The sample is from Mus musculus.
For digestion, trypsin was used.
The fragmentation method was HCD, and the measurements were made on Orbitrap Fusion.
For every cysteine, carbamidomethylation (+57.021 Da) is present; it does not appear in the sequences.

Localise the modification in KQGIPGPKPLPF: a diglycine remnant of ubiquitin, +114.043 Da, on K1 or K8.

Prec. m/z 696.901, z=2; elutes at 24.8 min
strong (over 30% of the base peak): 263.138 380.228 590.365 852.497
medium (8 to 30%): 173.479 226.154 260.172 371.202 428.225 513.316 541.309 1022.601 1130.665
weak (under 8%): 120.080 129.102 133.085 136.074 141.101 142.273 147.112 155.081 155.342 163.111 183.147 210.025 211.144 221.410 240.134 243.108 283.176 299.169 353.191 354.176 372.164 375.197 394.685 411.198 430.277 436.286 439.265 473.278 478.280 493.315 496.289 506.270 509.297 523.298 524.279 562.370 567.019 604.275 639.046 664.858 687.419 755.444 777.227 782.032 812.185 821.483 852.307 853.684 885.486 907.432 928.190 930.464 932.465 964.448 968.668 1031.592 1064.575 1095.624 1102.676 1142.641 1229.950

ion(s): b4 at 541.309, y8 at 852.497 and y10 at 1022.601 | fits: K1 | does not fit: K8. The position is K1, as in K[GG]QGIPGPKPLPF.

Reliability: confident
Peak labels: {"120.080": "imm(F)", "155.081": "internal PG", "183.147": "internal IP-CO", "211.144": "internal IP", "226.154": "internal PK", "263.138": "y2", "283.176": "internal GPK", "299.169": "internal QGI", "353.191": "b2-H2O", "354.176": "b2-NH3", "371.202": "b2", "380.228": "internal PGPK", "411.198": "b3-NH3", "428.225": "b3", "473.278": "y4", "509.297": "b9++", "513.316": "a4", "523.298": "b4-H2O", "524.279": "b4-NH3", "541.309": "b4", "590.365": "internal PGPKPL", "755.444": "y7", "852.497": "y8", "1022.601": "y10", "1102.676": "a10", "1130.665": "b10"}